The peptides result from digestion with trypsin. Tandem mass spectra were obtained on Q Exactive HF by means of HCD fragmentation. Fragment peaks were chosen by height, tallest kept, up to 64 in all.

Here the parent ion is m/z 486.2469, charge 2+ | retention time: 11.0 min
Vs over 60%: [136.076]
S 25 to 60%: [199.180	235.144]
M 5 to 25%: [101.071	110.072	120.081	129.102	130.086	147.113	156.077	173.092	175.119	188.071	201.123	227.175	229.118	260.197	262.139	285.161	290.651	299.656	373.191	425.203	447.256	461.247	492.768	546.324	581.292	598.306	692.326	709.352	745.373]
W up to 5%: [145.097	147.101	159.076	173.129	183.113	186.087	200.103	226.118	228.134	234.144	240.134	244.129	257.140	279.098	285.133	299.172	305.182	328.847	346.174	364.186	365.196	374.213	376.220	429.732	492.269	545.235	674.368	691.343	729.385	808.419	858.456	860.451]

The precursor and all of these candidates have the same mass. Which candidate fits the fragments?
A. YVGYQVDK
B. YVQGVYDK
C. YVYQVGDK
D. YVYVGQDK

The answer is B. b and y ion matches: 4 for A, 6 for B, 4 for C and 4 for D.

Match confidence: 99%
Fragment matches: 101.071 is Q immonium, 129.102 is y1-H2O, 130.086 is y1-NH3, 136.076 is Y immonium, 147.113 is y1, 186.087 is int(QG), 228.134 is int(VQ), 235.144 is a2, 244.129 is y2-H2O, 262.139 is y2, 279.098 is int(YD), 346.174 is y6-H2O^2, 425.203 is y3, 581.292 is y5, 691.343 is y6-H2O, 692.326 is y6-NH3, 709.352 is y6, 808.419 is y7